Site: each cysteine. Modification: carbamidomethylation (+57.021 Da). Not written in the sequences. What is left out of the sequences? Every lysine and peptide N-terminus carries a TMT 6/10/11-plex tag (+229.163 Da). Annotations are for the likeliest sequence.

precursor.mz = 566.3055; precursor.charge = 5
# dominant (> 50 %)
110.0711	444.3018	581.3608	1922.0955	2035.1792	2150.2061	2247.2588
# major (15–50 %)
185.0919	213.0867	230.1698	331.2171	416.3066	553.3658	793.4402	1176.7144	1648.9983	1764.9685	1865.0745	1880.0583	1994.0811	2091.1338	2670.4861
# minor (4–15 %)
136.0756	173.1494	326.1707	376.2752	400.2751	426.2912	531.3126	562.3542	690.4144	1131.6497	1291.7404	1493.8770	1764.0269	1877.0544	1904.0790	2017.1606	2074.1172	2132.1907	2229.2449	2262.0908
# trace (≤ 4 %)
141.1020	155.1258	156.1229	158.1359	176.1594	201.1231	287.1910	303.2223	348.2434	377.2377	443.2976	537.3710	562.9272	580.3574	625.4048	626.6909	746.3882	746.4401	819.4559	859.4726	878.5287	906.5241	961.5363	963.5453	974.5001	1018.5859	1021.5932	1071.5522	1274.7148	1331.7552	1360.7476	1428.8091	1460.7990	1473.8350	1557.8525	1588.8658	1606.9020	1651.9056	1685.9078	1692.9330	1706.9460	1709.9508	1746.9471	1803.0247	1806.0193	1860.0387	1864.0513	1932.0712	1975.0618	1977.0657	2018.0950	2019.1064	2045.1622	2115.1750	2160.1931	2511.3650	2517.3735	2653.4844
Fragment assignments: 376.2752 y1 +K; 1803.0247 y11; 1932.0712 y12 +E; 2019.1064 y13 +S; 377.2377 b1 +F; 531.3126 b3 +PG; 110.0711 imm(H); 136.0756 imm(Y); 230.1698 intact tag
Peptide: FPGYDSESKEFNAEVHRK [90%]
Mods: only the fixed ones
Molecular formula: C119[13C]12H198N29[15N]3O37
Mass error: +0.1 ppm
Intensity explained: 9%
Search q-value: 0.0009
Species: Homo sapiens
Residues whose order the peaks leave open: P2-G3, Y4-D5, S8-R17

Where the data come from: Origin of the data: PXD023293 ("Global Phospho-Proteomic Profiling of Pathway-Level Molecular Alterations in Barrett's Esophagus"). Organism: Homo sapiens. Sample conditions: material: esophageal biopsy; multiplexed: Barrett's esophagus, paired adjacent normal and non-Barrett's control biopsies. The sample was digested using trypsin. These spectra were measured on Q Exactive HF-X. Charge deconvolution was applied to those fragments whose charge was readable.